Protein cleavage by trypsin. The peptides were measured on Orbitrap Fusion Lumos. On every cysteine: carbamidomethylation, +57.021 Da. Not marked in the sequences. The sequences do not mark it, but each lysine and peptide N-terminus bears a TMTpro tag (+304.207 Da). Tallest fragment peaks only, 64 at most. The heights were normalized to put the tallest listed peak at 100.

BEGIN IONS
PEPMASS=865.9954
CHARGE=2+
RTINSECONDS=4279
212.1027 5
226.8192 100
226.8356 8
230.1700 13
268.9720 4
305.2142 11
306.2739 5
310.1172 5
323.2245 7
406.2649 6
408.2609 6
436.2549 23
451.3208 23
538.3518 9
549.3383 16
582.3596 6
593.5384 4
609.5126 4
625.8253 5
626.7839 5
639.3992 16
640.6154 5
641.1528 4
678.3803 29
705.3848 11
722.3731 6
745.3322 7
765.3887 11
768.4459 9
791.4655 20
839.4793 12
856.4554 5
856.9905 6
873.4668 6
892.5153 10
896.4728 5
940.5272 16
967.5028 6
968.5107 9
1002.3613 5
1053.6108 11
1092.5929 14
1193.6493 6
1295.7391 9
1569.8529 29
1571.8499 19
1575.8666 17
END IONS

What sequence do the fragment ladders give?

Precursor record: m/z 865.9954 | charge 2+ | neutral mass 1729.976 Da.

y ladder as read from the C-terminus, with water plus a proton (19.018) as the base:
y1 451.3208: +432.3030 = K(+304.21)
y2 538.3518: +87.0310 = S
y3 639.3992: +101.0474 = T
y4 768.4459: +129.0467 = E
y5 839.4793: +71.0334 = A
y6 940.5272: +101.0479 = T
y7 1053.6108: +113.0836 = L/I
y9 1295.7391: +242.1283 = tentatively E + L/I, order unknown
Taking the last y ion from MH+ leaves 435.24 = M with the terminal +304.21

b series | from N-terminus | start H+ (1.007):
b1 436.2549: +435.2476 = M with the terminal +304.21
b2 549.3383: +113.0834 = L/I
b3 678.3803: +129.0420 = E
b4 791.4655: +113.0852 = L/I
b5 892.5153: +101.0498 = T
b7 1092.5929: +200.0776 = tentatively A + E, order unknown
b8 1193.6493: +101.0564 = T
Step from the last b ion to MH+ less water: 519.32 = tentatively K(+304.21) + S, order unknown

The matched sequence, MLELTAETSK, has a theoretical mass of 1729.978 Da. These steps cannot tell L from I.

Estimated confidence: very strong, 99%
Annotation: {"y1": 451.3208, "y2": 538.3518, "y3": 639.3992, "y4": 768.4459, "y5": 839.4793, "y6": 940.5272, "y7": 1053.6108, "y9": 1295.7391, "b1": 436.2549, "b2": 549.3383, "b3": 678.3803, "b4": 791.4655, "b5": 892.5153, "b7": 1092.5929, "b8": 1193.6493, "a1": 408.2609, "parent-18^2": 856.9905, "whole tag": 305.2142}